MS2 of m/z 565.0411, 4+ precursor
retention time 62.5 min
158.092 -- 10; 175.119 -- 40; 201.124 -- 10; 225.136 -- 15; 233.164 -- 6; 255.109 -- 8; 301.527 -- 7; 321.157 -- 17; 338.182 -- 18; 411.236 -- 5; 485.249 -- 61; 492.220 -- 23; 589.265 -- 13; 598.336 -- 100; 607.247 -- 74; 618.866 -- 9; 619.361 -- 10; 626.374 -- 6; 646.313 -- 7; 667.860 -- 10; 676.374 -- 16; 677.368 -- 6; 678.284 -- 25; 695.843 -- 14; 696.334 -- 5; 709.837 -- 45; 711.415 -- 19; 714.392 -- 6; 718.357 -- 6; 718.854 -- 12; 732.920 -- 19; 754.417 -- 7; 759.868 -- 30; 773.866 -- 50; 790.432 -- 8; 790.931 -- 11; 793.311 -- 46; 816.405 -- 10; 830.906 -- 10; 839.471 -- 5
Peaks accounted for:
175.119	y1
338.182	y2
485.249	y3
598.336	y4
711.415	y5
839.471	y6
618.866	y9^2
676.374	y10^2
732.920	y11^2
790.432	y12^2
492.220	b3
607.247	b4
678.284	b5
793.311	b6
589.265	b9^2
709.837	b11^2
773.866	b12^2
158.092	y1-NH3
321.157	y2-NH3
667.860	y10-NH3^2
790.931	y12^2 iso1
Match: [+57.0215]-RYDDADLDRLQQILFYR
Est. probability: 65%
Lower-ranked matches: RYD[+57.0215]DADLDRLQQILFYR (prob. 5%)

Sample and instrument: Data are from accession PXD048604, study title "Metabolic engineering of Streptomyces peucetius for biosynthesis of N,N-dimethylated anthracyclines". Species of origin: Streptomyces peucetius subsp. caesius. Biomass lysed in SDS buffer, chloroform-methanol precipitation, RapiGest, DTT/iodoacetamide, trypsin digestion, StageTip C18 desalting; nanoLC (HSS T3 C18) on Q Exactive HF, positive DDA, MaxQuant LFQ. Protein digestion was performed with trypsin. Spectra from Q Exactive HF, fragmentation method HCD.